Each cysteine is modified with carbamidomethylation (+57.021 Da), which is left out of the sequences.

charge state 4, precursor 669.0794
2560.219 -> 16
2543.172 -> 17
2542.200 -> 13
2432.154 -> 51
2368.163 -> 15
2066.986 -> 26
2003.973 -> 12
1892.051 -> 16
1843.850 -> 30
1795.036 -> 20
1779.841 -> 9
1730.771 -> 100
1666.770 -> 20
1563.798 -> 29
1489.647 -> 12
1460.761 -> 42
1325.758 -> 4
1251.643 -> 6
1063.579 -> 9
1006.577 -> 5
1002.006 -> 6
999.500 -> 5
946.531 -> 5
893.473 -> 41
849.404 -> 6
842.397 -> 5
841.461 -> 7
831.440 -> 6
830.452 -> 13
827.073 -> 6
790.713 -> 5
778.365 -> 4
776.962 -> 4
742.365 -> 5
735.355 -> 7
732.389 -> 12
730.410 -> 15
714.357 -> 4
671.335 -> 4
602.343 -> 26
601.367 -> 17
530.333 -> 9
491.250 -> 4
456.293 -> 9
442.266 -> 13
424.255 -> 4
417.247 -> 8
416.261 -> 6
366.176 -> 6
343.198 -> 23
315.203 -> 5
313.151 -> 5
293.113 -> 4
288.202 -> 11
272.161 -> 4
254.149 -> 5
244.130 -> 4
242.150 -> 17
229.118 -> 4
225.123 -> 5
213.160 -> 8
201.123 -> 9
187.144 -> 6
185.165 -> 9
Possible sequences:
- LQVEHPVTEM[Oxidation]IVGQDLVEWQIR + a calcium ion in place of two protons (+37.947 Da) (site open) - possible, 40%
Measured neutral mass: 2672.288 Da
Assignments: 1730.771 (b15), 2432.154 (y20), 1843.850 (b16), 602.343 (y4), 2066.986 (y17), 1666.770 (b15-CH4SO), 242.150 (b2), 2543.172 (y21-NH3), 2560.219 (y21), 2368.163 (y20-CH4SO), 830.452 (y6), 2542.200 (y21-H2O), 288.202 (y2), 185.165 (internal IV-CO), 201.123 (internal VT), 213.160 (internal IV), 735.355 (y18(3+)), 416.261 (y3), 366.176 (internal VEH), 225.123 (b2-NH3), 229.118 (internal VE), 778.365 (y19(3+)), 714.357 (y5-NH3)

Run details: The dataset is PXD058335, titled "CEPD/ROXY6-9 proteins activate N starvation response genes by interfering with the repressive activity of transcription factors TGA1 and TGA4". The sample was obtained from Arabidopsis thaliana. Experimental condition: strain: Col-0; material: root; treatment: biotin 150 µM, 1 h; extract: streptavidin pull-down of biotinylated proteins. The protease used was trypsin. Which instrument? Q Exactive HF. Fragment peaks have been charge-reduced to 1+ wherever their charge could be determined.